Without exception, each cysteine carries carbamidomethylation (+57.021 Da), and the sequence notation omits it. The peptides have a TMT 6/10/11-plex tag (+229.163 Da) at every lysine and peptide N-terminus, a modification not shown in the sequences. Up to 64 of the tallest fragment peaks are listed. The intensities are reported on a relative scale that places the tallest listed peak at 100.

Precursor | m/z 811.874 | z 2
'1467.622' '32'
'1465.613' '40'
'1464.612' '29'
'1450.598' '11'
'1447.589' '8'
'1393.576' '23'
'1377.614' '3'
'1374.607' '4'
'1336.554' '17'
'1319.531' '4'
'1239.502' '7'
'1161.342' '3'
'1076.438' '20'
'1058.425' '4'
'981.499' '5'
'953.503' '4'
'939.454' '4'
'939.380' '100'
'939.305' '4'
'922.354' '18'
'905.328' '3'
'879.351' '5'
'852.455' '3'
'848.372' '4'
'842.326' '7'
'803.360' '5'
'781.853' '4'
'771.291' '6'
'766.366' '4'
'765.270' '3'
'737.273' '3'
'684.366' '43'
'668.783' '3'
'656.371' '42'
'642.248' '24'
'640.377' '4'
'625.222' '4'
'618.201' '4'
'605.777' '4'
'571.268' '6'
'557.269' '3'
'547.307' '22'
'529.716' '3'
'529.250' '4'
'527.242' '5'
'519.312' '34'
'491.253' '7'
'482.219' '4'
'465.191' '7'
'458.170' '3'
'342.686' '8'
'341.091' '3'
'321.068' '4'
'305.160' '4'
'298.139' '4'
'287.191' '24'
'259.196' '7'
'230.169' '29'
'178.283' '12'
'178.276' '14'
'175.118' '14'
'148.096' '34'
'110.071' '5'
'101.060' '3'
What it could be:
1) GPYHPAECCFR (very high, 99%)
Bond coverage: 9 of 10
Precursor neutral mass: 1621.733 Da
Explained peaks:
'1467.622' '32' n/a
'1465.613' '40' n/a
'1464.612' '29' n/a
'1450.598' '11' n/a
'1447.589' '8' n/a
'1393.576' '23' n/a
'1377.614' '3' n/a
'1374.607' '4' n/a
'1336.554' '17' y10+
'1319.531' '4' y10-NH3+
'1239.502' '7' y9+
'1161.342' '3' n/a
'1076.438' '20' y8+
'1058.425' '4' y8-H2O+
'981.499' '5' b7+
'953.503' '4' a7+
'939.454' '4' n/a
'939.380' '100' y7+
'939.305' '4' n/a
'922.354' '18' y7-NH3+
'905.328' '3' n/a
'879.351' '5' n/a
'852.455' '3' b6+
'848.372' '4' n/a
'842.326' '7' y6+
'803.360' '5' precursor-NH3++
'781.853' '4' n/a
'771.291' '6' y5+
'766.366' '4' n/a
'765.270' '3' int. PAECCF
'737.273' '3' n/a
'684.366' '43' b4+
'668.783' '3' y10++
'656.371' '42' a4+
'642.248' '24' y4+
'640.377' '4' n/a
'625.222' '4' y4-NH3+
'618.201' '4' int. PAECC
'605.777' '4' n/a
'571.268' '6' b8++
'557.269' '3' n/a
'547.307' '22' b3+
'529.716' '3' y8-H2O++
'529.250' '4' n/a
'527.242' '5' n/a
'519.312' '34' a3+
'491.253' '7' b7++
'482.219' '4' y3+
'465.191' '7' y3-NH3+
'458.170' '3' int. PAEC
'342.686' '8' n/a
'341.091' '3' n/a
'321.068' '4' int. CC
'305.160' '4' y2-NH3+
'298.139' '4' int. PAE
'287.191' '24' b1+
'259.196' '7' a1+
'230.169' '29' tag ion
'178.283' '12' n/a
'178.276' '14' n/a
'175.118' '14' y1+
'148.096' '34' n/a
'110.071' '5' immonium H
'101.060' '3' n/a

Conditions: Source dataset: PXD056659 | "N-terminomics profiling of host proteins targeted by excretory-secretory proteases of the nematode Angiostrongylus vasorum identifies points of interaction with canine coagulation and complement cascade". Organisms in this study: Canis lupus familiaris and Angiostrongylus vasorum. The study asks which canine blood proteins are cleaved by excretory/secretory proteins (ESP, containing proteases) of the nematode Angiostrongylus vasorum. Plasma and serum from 5 healthy dogs were incubated with ESP or PBS. N-terminal peptides were enriched by TAILS with TMT10plex labelling, so each run holds all 10 samples of one material, injected in technical triplicate. Recorded for this sample: material: serum; health: healthy; tmt channels: Angiostrongylus vasorum ESP-treated and PBS control, 5 dogs each; extract: post-polymer N-terminal peptides (TAILS). Cleaved with trypsin. Mass spectrometer Orbitrap Fusion Lumos, fragmentation HCD.